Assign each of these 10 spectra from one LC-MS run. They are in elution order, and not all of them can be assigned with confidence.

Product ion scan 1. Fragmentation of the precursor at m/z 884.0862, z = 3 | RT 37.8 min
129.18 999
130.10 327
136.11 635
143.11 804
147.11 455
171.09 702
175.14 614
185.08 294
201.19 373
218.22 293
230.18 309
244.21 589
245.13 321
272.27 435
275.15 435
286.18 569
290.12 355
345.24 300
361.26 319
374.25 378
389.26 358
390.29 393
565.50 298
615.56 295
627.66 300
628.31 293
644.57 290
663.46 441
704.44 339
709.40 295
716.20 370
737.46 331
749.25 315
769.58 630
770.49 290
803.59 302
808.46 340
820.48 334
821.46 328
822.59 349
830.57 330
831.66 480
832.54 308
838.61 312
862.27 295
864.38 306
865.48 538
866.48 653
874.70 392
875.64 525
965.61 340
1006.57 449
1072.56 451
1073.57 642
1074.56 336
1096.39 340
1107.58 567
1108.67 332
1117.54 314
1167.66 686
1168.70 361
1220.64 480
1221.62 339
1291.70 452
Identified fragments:
129.18  y1-18
136.11  Y immonium
143.11  a2
147.11  y1
171.09  b2
218.22  y2
390.29  y4
704.44  y7
716.20  b12^2
866.48  b15^2
1006.57  y10
1073.57  b19^2
1107.58  y11
1108.67  y11 iso1
1220.64  y12
1221.62  y12 iso1
1291.70  y13
Ranking:
#1 AVMTYVSSYYH(cam)ALTSSQQADTAAK - 60%

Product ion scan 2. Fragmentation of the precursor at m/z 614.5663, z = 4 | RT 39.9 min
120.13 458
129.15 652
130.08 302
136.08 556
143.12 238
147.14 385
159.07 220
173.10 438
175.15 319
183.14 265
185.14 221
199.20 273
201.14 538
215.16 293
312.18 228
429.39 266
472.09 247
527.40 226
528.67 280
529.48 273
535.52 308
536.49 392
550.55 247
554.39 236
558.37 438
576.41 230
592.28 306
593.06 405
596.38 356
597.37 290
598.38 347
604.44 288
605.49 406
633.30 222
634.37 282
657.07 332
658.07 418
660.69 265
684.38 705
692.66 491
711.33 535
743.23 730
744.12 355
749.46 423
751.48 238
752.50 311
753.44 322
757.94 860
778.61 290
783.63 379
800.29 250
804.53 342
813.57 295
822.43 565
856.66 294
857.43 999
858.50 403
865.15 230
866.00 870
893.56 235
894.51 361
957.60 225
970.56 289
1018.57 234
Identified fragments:
175.15  y1
183.14  b2-17
312.18  b3-17
429.39  b7^2
536.49  b9^2
576.41  y15^3
592.28  y10^2
634.37  y5
657.07  y11^2
692.66  y12^2 or b12^2
743.23  y13^2
749.46  b13^2
752.50  y19^3
753.44  y6-18
857.43  b7
858.50  b7 iso1
957.60  y8
970.56  b8
Ranking:
#1 AQERENEITAELLDAHKM(ox)IAR at M+1 - 99%
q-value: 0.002

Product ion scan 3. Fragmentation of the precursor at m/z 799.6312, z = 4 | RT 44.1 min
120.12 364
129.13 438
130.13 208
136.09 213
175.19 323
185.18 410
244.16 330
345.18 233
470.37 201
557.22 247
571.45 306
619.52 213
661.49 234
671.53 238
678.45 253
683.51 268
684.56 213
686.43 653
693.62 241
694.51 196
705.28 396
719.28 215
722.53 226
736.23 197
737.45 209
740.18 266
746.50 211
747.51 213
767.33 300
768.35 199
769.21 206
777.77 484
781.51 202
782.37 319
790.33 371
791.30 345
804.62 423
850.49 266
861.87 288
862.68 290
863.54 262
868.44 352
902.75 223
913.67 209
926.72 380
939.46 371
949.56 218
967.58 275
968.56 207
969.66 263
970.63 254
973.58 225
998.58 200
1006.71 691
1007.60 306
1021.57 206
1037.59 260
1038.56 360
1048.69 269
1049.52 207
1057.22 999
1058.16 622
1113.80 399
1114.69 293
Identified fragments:
120.12  F immonium
175.19  y1
470.37  b4
557.22  b5
619.52  y10^2
671.53  b12^2 or y16^3
683.51  y11^2
705.28  y17^3
736.23  b13^2
767.33  b7 or b20^3
804.62  y13^2
850.49  b8-18
861.87  y14^2
868.44  b8
926.72  y15^2
949.56  b9-18
967.58  b9
968.56  b9 iso1
969.66  b17-18^2
1006.71  y16^2
1057.22  y17^2
1113.80  y18^2
Ranking:
#1 FQGHSPITVITC(cam)EDELKNDNDRETAFR at M+3 - 95%

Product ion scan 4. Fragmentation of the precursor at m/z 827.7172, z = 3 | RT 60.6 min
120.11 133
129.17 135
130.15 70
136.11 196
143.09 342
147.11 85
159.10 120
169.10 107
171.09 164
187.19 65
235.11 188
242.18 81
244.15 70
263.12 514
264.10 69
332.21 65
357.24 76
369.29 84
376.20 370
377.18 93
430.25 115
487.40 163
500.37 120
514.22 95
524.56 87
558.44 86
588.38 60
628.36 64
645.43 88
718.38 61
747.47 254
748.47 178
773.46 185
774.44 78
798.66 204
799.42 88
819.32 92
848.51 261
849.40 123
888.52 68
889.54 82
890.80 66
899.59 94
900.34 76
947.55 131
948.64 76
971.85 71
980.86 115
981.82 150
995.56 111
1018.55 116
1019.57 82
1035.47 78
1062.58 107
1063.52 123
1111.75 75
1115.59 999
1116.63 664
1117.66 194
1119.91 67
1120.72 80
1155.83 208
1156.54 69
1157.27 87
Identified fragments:
120.11  F immonium
129.17  y1-18
136.11  Y immonium
143.09  a2
147.11  y1
171.09  b2
242.18  b3
244.15  y5^2
357.24  b4
430.25  y4
487.40  y5
588.38  y6
628.36  y7-17
645.43  y7
773.46  y9
774.44  y9 iso1
798.66  y15^2
888.52  y10
899.59  y17^2
980.86  y18^2
1018.55  y11-17
1019.57  y11-17 iso1
1035.47  y11
1062.58  y19^2
1119.91  y20^2
1155.83  y21^2
Ranking:
#1 AVADYYSDYRQLFDGAGTGPGEK at M+1 - 99%
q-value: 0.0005

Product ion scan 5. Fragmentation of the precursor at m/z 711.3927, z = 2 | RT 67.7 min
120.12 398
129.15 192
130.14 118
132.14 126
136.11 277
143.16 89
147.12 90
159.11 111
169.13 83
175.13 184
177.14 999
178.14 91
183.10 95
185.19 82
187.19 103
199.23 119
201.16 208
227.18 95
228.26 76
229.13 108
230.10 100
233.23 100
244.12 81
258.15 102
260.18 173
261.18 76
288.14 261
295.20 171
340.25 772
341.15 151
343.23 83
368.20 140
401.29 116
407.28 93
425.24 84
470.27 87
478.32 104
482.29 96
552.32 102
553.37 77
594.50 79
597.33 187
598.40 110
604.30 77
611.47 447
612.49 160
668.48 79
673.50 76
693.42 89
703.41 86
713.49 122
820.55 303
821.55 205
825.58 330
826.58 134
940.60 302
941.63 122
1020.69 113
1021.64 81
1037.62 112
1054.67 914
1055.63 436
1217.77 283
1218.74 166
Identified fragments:
120.12  F immonium
136.11  Y immonium
175.13  y1
177.14  a1
288.14  y2
340.25  a2
368.20  b2
401.29  y3
482.29  b3
594.50  y5-17
597.33  b4
611.47  y5
612.49  y5 iso1
693.42  b5-17
825.58  y7
826.58  y7 iso1
940.60  y8
941.63  y8 iso1
1037.62  y9-17
1054.67  y9
1055.63  y9 iso1
1217.77  y10
1218.74  y10 iso1
Ranking:
#1 (cam)-FYNDLTPILLR - 85%
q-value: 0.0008

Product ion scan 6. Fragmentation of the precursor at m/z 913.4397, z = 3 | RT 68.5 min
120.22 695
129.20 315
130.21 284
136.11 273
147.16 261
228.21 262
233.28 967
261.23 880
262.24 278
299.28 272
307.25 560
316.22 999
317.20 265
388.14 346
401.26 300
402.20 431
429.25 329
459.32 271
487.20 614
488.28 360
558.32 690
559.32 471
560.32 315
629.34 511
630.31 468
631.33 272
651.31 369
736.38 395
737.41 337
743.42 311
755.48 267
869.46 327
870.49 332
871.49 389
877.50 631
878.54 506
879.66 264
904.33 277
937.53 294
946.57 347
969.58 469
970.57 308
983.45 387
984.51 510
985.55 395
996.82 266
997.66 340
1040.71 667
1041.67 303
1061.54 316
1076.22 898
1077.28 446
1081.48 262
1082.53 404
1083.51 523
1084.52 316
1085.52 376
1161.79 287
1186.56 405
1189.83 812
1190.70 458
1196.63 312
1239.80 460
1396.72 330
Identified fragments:
120.22  F immonium
129.20  y1-18
136.11  Y immonium
147.16  y1
233.28  a2
261.23  b2
307.25  y2
388.14  y3-18
755.48  y19^3
937.53  y15-18^2
946.57  y7 or y15^2
996.82  y16^2
1040.71  y17^2
1061.54  y8
1076.22  y18^2
1189.83  y21^2
Ranking:
#1 IFVGGLASTTTEDDIRDYFTEVC(cam)K at M+1 - 90%
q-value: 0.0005

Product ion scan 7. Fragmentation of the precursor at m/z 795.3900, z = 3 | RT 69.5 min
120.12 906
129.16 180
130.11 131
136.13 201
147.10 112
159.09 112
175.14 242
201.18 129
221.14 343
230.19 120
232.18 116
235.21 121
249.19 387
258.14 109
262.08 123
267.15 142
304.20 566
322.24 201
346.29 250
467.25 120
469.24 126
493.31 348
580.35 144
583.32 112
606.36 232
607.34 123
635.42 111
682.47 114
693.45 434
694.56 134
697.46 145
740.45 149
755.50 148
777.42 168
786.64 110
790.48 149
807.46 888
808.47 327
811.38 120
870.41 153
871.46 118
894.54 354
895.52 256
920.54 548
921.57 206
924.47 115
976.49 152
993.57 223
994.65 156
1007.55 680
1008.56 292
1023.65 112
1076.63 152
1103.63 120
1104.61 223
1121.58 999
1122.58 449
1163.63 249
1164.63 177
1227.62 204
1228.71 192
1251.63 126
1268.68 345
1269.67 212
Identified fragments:
120.12  F immonium
159.09  W immonium
175.14  y1
267.15  b5^2
304.20  y2-18
322.24  y2
693.45  b6
694.56  b6 iso1
790.48  y6-17 or b7-18
807.46  y6
894.54  y7
895.52  y7 iso1
993.57  y8
994.65  y8 iso1
1007.55  a9
1103.63  y10-18
1104.61  y10-17
1121.58  y10
1122.58  y10 iso1
Ranking:
#1 GFLKSC(cam)DLNNNGAVSLGEWFR - 90%

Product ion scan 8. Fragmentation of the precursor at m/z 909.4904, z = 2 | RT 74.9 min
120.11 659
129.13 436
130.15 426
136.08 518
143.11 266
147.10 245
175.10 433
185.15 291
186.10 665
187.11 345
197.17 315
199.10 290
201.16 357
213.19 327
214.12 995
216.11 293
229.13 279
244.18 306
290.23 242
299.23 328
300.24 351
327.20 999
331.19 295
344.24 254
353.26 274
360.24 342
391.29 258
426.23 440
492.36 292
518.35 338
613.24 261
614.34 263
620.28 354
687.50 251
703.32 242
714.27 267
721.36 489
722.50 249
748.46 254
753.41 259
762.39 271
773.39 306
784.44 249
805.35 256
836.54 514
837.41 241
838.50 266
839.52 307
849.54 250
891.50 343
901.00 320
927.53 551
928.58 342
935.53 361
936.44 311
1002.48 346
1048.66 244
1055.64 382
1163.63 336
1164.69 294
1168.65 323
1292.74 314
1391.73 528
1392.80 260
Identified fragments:
129.13  y1-18
147.10  y1
186.10  a2
197.17  b2-17
214.12  b2
299.23  a3
327.20  b3
391.29  y3
426.23  b4
492.36  y4
620.28  y6
687.50  y13-18^2
703.32  y7-18
721.36  y7
722.50  y7 iso1
836.54  y8
837.41  y8 iso1
935.53  y9
1048.66  y10
1163.63  y11
1164.69  y11 iso1
1292.74  y12
1391.73  y13
1392.80  y13 iso1
Ranking:
#1 NVLVVEDIVDTGATMLK at M+1 - 99%
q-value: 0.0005

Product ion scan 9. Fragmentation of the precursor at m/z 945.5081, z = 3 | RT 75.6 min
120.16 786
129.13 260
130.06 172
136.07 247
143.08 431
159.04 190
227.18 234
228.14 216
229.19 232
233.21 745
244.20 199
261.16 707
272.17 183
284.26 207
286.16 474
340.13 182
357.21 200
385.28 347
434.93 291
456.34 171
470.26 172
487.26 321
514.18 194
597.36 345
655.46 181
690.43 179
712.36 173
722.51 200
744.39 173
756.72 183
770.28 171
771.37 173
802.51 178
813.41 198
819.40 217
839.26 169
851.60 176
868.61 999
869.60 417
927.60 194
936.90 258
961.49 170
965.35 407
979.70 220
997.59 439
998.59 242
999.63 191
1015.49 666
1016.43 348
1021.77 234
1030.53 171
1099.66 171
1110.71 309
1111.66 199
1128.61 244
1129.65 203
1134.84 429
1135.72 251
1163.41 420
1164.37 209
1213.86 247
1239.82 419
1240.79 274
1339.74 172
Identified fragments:
120.16  F immonium
129.13  y1-18
233.21  a2
244.20  y4^2
261.16  b2
357.21  y3-17
434.93  y8^2
487.26  y4
771.37  y7
851.60  y8-17
868.61  y8
869.60  y8 iso1
927.60  y16-18^2
936.90  y16^2
965.35  y17^2
979.70  y9-18
997.59  y9
998.59  y9 iso1
1021.77  y18^2
1110.71  y10
1111.66  y10 iso1
1134.84  y20^2
1163.41  y21^2
1213.86  y22^2
1239.82  y11
1240.79  y11 iso1
Ranking:
#1 LFFTGPEIGEEFQVEIEPGKVLNLK at M+1 - 99%
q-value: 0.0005

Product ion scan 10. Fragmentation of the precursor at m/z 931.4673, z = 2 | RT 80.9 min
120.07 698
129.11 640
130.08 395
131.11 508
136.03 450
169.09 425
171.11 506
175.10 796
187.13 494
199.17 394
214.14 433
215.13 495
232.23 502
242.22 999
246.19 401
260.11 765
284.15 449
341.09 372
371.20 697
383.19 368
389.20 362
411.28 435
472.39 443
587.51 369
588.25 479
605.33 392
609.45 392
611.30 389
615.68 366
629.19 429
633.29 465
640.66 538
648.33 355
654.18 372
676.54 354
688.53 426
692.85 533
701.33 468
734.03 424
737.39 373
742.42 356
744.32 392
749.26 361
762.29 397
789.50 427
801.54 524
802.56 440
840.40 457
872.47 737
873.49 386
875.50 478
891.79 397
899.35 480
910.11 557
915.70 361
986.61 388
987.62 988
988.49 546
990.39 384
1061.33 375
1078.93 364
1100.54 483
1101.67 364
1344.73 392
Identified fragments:
129.11  y1-18
131.11  a1
232.23  a2
246.19  y2
260.11  b2
371.20  b3-18
389.20  b3
472.39  y4
587.51  y5
633.29  b5
688.53  y6
737.39  y13^2
744.32  b6-18
762.29  b6
801.54  y7
872.47  y8
873.49  y8 iso1
875.50  b7
987.62  y9
988.49  y9 iso1
990.39  b8
1344.73  y12
Ranking:
#1 (cam)-TTEEDELDALTDLLVK - 70%

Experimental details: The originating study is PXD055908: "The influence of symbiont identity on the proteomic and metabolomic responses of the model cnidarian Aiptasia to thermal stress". The sample was prepared from Exaiptasia diaphana. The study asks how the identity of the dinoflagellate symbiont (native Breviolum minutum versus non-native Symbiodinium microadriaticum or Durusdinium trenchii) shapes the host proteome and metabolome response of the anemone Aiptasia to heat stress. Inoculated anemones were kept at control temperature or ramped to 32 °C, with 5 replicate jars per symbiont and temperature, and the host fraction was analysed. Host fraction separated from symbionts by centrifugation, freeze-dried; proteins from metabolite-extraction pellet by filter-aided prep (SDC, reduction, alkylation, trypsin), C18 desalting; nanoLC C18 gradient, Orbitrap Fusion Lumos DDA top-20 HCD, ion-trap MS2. Conditions of this sample: material: host tissue fraction (symbionts removed). Digestion protease: trypsin. The mass spectrometer used was Orbitrap Fusion Lumos, with HCD as the fragmentation method. Low-resolution MS/MS; allow 0.5 m/z on fragment masses.